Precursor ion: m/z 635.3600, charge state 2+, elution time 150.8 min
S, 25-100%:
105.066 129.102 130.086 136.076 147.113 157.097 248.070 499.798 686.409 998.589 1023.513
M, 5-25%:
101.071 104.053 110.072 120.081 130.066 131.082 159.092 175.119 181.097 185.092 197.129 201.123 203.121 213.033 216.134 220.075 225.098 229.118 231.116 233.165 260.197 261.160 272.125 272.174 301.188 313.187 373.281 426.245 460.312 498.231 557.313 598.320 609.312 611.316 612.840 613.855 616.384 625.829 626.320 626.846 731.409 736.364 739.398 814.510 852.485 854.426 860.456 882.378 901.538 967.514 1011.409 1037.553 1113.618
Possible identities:
1. (carb)-IDPSKPESILK, very high
Modifications: carbamylation on the N-terminus
Formula: C56H96N14O19
Monoisotopic mass: 1268.6976 Da
Error: +6.2 ppm
Share of listed intensity explained: 50%
Bond coverage: 9 of 10
Protein: LRP chaperone MESD (MESD, Q14696)
Residues: 96-106
Protein's organism: Homo sapiens
Observed mass: 1268.705 Da
Order not shown by the fragments: P6-E7
Ions assigned:
| m/z | ion |
|---|---|
| 499.798 | y9 2+ |
| 129.102 | a1 |
| 686.409 | y6 |
| 147.113 | y1 |
| 157.097 | b1 |
| 998.589 | y9 |
| 130.086 | y1-NH3 |
| 260.197 | y2 |
| 557.313 | y10 2+ |
| 313.187 | int. PSK |
| 901.538 | y8 |
| 201.123 | int. SI |
| 185.092 | int. PS |
| 216.134 | int. SK |
| 272.125 | b2 |
| 814.510 | y7 |
| 373.281 | y3 |
| 460.312 | y4 |
| 1113.618 | y10 |
| 626.846 | precursor-NH3 2+ |

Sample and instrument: Sample origin: Homo sapiens. Sample conditions: material: cell line; strain: KURAMOCHI. For digestion, trypsin was used. Dissociation method: HCD.